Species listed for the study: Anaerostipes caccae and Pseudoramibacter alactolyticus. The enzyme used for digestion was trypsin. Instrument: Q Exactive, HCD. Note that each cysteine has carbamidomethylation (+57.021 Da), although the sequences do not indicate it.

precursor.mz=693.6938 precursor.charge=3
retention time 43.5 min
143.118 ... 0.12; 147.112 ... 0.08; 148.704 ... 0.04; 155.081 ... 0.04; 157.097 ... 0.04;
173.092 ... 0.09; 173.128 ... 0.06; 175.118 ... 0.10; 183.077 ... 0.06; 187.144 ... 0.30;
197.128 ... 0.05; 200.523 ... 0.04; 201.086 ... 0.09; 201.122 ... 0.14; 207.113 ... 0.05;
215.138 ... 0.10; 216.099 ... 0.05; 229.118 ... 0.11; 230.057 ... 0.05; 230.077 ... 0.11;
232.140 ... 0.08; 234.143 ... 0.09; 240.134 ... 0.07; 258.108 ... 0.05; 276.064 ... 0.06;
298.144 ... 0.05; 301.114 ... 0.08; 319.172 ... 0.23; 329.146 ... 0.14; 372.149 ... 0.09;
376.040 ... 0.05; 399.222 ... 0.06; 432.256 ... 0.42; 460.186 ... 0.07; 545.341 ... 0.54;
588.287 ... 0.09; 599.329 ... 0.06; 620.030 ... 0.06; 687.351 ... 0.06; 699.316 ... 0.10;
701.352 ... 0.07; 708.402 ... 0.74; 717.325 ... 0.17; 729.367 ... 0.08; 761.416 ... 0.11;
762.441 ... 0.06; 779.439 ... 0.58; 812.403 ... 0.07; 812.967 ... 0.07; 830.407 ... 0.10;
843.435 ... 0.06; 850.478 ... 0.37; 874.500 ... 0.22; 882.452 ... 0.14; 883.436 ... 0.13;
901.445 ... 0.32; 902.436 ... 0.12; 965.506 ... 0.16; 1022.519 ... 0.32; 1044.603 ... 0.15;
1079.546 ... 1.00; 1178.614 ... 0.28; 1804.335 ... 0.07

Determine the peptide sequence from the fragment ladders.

The precursor ion at m/z 693.6938 carries charge 3+, so its neutral mass is 2078.060 Da.

y series, reading in from the C-terminus, initial value water plus a proton (19.018):
y1 175.118: +156.100 = R
y2 232.140: +57.022 = G
y3 319.172: +87.032 = S
y4 432.256: +113.084 = L/I
y5 545.341: +113.085 = L/I
y6 708.402: +163.061 = Y
y7 779.439: +71.037 = A
y8 850.478: +71.039 = A
y9 965.506: +115.028 = D
y10 1022.519: +57.013 = G
y11 1079.546: +57.027 = G
y12 1178.614: +99.068 = V
Between the last y ion and the whole peptide (MH+): 900.45 = a gap (residues unknown)

b ions, from the N-terminus, starting at a proton (1.007):
b2 201.086: +200.079 = possibly A + E
b(n) 717.325: +516.239 = a gap (residues unknown)
b(n) 830.407: +113.082 = L/I
b(n) 901.445: +71.038 = A

From these steps alone: [200.079 Da][516.239 Da]LAVGGDAAYLLSGR. L stands for leucine or isoleucine, which have the same mass.

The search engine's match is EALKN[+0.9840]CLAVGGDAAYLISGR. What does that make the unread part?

EA accounts for the 200.079 gap (calc. 200.080).
LKN[+0.9840]C[+57.0215] accounts for the 516.239 gap (calc. 516.237).
Its calculated mass is 2078.047 Da, and the precursor gives 2078.060.

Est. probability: 0.90
Marked peaks: 1079.546 is y11 | 708.402 is y6 | 779.439 is y7 | 545.341 is y5 | 432.256 is y4 | 850.478 is y8 | 901.445 is b8 | 1022.519 is y10 | 1178.614 is y12 | 319.172 is y3 | 717.325 is b6 | 965.506 is y9 | 201.122 is internal IS | 329.146 is internal VGGD | 230.077 is internal GGD | 699.316 is b6-H2O | 175.118 is y1 | 830.407 is b7 | 173.092 is a2 | 201.086 is b2 | 301.114 is internal GGDA | 232.140 is y2 | 812.403 is b7-H2O | 460.186 is internal N[+0.9840]CLA | 276.064 is internal N[+0.9840]C | 183.077 is b2-H2O | 173.128 is internal IS-CO | 258.108 is internal DAA | 157.097 is internal VG